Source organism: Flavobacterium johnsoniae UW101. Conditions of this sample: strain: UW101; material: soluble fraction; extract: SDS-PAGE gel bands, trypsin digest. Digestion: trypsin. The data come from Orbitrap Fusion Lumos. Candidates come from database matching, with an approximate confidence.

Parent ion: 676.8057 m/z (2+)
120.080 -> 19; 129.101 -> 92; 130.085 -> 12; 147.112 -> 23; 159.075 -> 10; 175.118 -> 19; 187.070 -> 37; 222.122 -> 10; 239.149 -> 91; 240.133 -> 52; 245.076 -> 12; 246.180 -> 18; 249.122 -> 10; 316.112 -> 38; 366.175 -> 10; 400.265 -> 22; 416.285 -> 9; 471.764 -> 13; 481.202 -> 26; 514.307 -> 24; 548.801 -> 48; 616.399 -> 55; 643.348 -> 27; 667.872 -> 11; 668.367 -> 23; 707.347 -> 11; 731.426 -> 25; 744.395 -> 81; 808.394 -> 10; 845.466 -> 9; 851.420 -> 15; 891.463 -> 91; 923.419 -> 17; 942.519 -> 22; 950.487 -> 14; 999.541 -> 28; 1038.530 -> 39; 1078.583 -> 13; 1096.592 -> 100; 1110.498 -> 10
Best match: DSNLDTPYHYK
Reliability: probable, 90%
Elemental formula: C60H85N15O21
Monoisotopic mass: 1351.6044 Da
Precursor mass error: -5.6 ppm
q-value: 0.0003
From protein: DNA mismatch repair protein MutL (mutL, A5FNH2)
Position in protein: 340-350
Organism: Flavobacterium johnsoniae
Matched peaks:
y1: 147.11
y5: 707.35
y6: 808.39
y7: 923.42
y1-H2O: 129.10
y1-NH3: 130.09
Another precursor seems to contribute: ADEFFTENPKR (2+, m/z 677.32): y1 175.12, b2 187.07, b3 316.11, y3 400.27, y4 514.31, y5 643.35, y6 744.40, y7 891.46, y8 1038.53